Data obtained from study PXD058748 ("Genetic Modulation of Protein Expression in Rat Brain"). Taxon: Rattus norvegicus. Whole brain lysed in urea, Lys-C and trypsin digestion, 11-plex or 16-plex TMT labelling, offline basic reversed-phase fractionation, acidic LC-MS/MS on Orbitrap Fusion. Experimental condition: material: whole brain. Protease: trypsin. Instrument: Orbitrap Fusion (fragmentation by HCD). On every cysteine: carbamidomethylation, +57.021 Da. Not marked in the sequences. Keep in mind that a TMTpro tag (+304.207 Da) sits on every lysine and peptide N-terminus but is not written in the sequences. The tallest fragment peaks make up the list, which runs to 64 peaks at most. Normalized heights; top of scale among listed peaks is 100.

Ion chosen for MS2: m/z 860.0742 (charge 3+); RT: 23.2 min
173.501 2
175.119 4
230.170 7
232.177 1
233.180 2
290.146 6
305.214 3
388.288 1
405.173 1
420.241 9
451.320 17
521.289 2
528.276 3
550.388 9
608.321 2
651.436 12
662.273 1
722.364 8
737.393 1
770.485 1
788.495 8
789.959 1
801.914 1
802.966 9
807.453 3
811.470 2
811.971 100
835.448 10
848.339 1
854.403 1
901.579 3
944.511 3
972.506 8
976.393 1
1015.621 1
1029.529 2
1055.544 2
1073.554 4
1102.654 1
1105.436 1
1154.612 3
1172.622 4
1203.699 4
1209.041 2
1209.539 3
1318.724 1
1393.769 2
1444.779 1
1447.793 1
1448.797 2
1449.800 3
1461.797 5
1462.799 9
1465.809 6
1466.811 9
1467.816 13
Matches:
1) VRPGTQLCQEEQGEQEDDR, highly likely, 90%
Elemental formula: C97[13C]7H169N31[15N]2O41S | Precursor error: -1.6 ppm | Share of listed intensity explained: 7% | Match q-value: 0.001 | From protein: DNA (cytosine-5)-methyltransferase 1 (Dnmt1, Q9Z330) | Organism: Rattus norvegicus
Ion assignments:
173.501 2 unassigned
175.119 4 y1
230.170 7 unassigned
232.177 1 unassigned
233.180 2 unassigned
290.146 6 y2
305.214 3 tag ion
388.288 1 unassigned
405.173 1 y3
420.241 9 unassigned
451.320 17 unassigned
521.289 2 unassigned
528.276 3 unassigned
550.388 9 unassigned
608.321 2 unassigned
651.436 12 unassigned
662.273 1 y5
722.364 8 unassigned
737.393 1 b10^2+
770.485 1 unassigned
788.495 8 unassigned
789.959 1 unassigned
801.914 1 b11^2+
802.966 9 unassigned
807.453 3 unassigned
811.470 2 unassigned
811.971 100 unassigned
835.448 10 unassigned
848.339 1 y7
854.403 1 precursor-17^3+
901.579 3 unassigned
944.511 3 unassigned
972.506 8 unassigned
976.393 1 y8
1015.621 1 unassigned
1029.529 2 unassigned
1055.544 2 unassigned
1073.554 4 unassigned
1102.654 1 unassigned
1105.436 1 y9
1154.612 3 unassigned
1172.622 4 unassigned
1203.699 4 unassigned
1209.041 2 unassigned
1209.539 3 unassigned
1318.724 1 unassigned
1393.769 2 unassigned
1444.779 1 unassigned
1447.793 1 unassigned
1448.797 2 unassigned
1449.800 3 unassigned
1461.797 5 unassigned
1462.799 9 unassigned
1465.809 6 unassigned
1466.811 9 unassigned
1467.816 13 unassigned